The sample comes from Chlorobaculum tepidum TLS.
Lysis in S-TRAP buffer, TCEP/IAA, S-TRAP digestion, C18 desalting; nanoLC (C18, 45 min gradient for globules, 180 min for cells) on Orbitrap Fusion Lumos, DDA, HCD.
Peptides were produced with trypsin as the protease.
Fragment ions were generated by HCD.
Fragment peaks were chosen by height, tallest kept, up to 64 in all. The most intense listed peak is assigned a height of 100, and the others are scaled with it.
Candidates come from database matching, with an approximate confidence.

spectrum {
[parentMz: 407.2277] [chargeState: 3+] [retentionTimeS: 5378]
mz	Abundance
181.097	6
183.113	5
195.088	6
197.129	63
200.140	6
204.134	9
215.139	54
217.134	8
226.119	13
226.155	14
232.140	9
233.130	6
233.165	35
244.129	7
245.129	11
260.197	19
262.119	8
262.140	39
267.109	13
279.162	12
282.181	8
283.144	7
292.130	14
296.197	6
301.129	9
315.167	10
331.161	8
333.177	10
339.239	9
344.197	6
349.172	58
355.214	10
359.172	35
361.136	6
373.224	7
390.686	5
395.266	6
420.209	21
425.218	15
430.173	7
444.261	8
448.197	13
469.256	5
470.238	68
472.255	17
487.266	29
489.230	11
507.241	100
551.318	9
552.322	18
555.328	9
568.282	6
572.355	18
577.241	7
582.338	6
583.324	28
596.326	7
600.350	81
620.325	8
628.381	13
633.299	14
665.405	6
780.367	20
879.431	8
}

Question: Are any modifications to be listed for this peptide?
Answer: Modifications to report: none.

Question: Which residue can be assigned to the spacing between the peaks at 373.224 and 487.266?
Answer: The two peaks differ by 114.042; this matches asparagine (N), residue mass 114.043.

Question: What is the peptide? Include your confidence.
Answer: KPFNLISASDK
Confidence in the match: 99%

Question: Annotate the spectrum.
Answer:
mz,ion
217.134,internal PF-28
226.155,b2
244.129,y2-18
245.129,internal PF
262.119,internal FN
262.140,y2
331.161,y3-18
349.172,y3
355.214,b3-18
359.172,internal PFN
361.136,internal SASD
373.224,b3
420.209,y4
469.256,b4-18
470.238,b4-17
472.255,internal PFNL
487.266,b4
489.230,y5-18
507.241,y5
572.355,a5
582.338,b5-18
583.324,b5-17
600.350,b5
620.325,y6
Probably co-isolated: EIPVFYHEGK, charge 3, m/z 406.88; its peaks: y2 204.134, y3 333.177, y5 633.299, y6 780.367, y7 879.431